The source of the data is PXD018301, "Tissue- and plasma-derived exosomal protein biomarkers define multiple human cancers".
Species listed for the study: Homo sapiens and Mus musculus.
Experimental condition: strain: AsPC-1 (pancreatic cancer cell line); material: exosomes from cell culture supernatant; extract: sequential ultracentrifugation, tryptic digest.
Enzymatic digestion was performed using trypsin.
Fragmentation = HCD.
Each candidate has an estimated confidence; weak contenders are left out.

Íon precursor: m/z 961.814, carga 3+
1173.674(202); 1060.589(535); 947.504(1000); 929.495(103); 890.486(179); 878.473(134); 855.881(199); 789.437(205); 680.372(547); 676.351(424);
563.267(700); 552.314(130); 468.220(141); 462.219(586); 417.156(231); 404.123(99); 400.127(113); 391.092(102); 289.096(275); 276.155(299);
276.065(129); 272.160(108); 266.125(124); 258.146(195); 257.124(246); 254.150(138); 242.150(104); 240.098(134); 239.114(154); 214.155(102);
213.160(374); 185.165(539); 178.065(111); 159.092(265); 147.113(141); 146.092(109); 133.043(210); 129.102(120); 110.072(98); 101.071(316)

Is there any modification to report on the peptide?
Yes, the peptide carries carbamidomethylation on C12.

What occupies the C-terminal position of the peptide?
Lysine, symbol K.

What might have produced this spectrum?
1. VLTTHQPTWDDC[+57.0215]QQLLGTLLTGEEK: 0.99

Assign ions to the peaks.
147.113 -> y1, 276.155 -> y2, 462.219 -> y4, 563.267 -> y5, 676.351 -> y6, 789.437 -> y7, 890.486 -> y8, 947.504 -> y9, 1060.589 -> y10, 1173.674 -> y11, 213.160 -> b2, 552.314 -> b5, 680.372 -> b6, 878.473 -> b8, 855.881 -> b14²⁺, 129.102 -> y1-H2O, 258.146 -> y2-H2O, 929.495 -> y9-H2O, 185.165 -> a2, 214.155 -> int. QL-CO, 239.114 -> int. TH, 242.150 -> int. QL, 254.150 -> int. LGT-H2O, 257.124 -> int. QQ, 266.125 -> int. HQ, 272.160 -> int. LGT, 276.065 -> int. DC[+57.0215], 289.096 -> int. C[+57.0215]Q, 391.092 -> int. DDC[+57.0215], 404.123 -> int. DC[+57.0215]Q, 417.156 -> int. C[+57.0215]QQ, 468.220 -> int. TTHQ, 101.071 -> imm. Q, 110.072 -> imm. H, 133.043 -> imm. C(cam), 159.092 -> imm. W

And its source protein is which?
Gag-Pol polyprotein (A0A240FAT1, Mus musculus), residues 258 to 282 (shared; other genes: 11).